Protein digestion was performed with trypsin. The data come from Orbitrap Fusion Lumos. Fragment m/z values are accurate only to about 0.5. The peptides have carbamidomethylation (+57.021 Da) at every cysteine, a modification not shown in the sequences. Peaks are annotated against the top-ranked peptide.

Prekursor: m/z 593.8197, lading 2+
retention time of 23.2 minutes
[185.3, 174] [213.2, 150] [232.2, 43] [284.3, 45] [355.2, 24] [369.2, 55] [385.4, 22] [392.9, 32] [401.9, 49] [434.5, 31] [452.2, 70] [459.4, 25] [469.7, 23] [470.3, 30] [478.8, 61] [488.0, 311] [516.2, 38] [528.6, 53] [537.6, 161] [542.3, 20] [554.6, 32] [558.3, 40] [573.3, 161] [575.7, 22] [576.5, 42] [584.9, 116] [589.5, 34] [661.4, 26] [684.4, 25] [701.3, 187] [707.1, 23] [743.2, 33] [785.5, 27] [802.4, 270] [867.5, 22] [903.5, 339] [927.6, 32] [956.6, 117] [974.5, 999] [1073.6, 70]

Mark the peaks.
{"y9": 974.5, "y8": 903.5, "y9++": 488.0, "y7": 802.4, "y6": 701.3, "a2": 185.3, "y5": 573.3, "y10++": 537.6, "b2": 213.2, "y9-H2O": 956.6, "precursor-H2O++": 584.9, "y8++": 452.2, "y10": 1073.6, "y3": 369.2, "y7++": 401.9, "b3": 284.3, "y2": 232.2, "y4": 516.2, "a9": 927.6, "y7-NH3": 785.5, "y6-NH3": 684.4, "b4": 385.4}

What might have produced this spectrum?
IVATTQGFHGR
Confidence in the match: 99%